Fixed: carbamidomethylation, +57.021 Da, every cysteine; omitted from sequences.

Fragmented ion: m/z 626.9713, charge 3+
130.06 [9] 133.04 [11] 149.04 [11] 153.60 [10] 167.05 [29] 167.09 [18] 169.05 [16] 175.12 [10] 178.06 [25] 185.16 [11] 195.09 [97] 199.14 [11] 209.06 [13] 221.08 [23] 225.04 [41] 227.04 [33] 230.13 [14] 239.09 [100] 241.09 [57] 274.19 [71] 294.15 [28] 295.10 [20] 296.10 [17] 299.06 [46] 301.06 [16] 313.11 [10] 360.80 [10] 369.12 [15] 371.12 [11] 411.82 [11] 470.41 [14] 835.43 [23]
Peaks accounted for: 133.04 is immonium C(cam), 167.09 is a2, 175.12 is y1, 195.09 is b2, 274.19 is y2, 294.15 is b3, 835.43 is y7
First choice: GHVVACPWHDLAFDVR (90%)
Theoretical neutral mass: 1877.8995 Da
Bonds covered: 5 of 15
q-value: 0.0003
Species: Nitrospira moscoviensis
Neutral mass: 1877.892 Da

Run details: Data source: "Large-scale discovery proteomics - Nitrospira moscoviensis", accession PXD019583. The sample material stems from Nitrospira moscoviensis. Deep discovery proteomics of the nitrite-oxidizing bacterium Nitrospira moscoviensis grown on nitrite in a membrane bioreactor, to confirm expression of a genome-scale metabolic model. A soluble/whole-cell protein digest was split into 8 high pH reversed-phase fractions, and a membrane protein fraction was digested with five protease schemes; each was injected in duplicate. Experimental condition: run type: fraction series; strain: M-1; genome: NZ_CP011801.1; material: cells; medium: NOB mineral salts medium with nitrite; setting: membrane bioreactor, steady state; extract: soluble protein fraction, high pH reversed-phase fractionated; fraction: high pH fraction 7. Digested with trypsin. The instrument in this experiment was Q Exactive.